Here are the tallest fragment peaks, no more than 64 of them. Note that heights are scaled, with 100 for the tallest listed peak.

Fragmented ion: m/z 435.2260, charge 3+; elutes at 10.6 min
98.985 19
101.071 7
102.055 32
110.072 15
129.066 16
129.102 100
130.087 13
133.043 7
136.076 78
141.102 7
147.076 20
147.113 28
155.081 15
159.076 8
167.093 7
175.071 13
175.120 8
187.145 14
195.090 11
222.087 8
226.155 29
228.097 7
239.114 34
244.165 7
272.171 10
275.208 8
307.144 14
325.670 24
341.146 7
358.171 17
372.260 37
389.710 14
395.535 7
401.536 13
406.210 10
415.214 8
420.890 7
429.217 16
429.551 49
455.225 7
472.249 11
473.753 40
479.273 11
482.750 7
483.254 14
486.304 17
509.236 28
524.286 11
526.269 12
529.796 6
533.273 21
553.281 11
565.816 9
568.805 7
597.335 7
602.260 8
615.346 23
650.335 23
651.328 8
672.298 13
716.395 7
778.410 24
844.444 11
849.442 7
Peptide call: (carb)-KGEPAYENPKK
Probability correct: 99%
Chemical formula: C57H90N16O19
Calculated monoisotopic mass: 1302.6568 Da
Mass error: -0.5 ppm
Intensity explained: 53%
Bond coverage: 8 of 10
Species: Homo sapiens
Observed mass: 1302.656 Da
Stretches of unproven order: K1-E3
Labelled peaks: {"102.06": "immonium E", "129.10": "y1-H2O", "130.09": "y1-NH3", "136.08": "immonium Y", "147.11": "y1", "226.16": "int(PK)", "275.21": "y2", "341.15": "b3-NH3", "358.17": "b3", "372.26": "y3", "389.71": "y6^2+", "429.55": "p-NH3^3+", "455.23": "b4", "473.75": "y8^2+", "486.30": "y4", "509.24": "b5-NH3", "597.34": "y5-H2O", "615.35": "y5", "672.30": "b6-NH3", "778.41": "y6", "849.44": "y7"}

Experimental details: Species of origin: Homo sapiens. Digestion enzyme: trypsin. These are HCD spectra.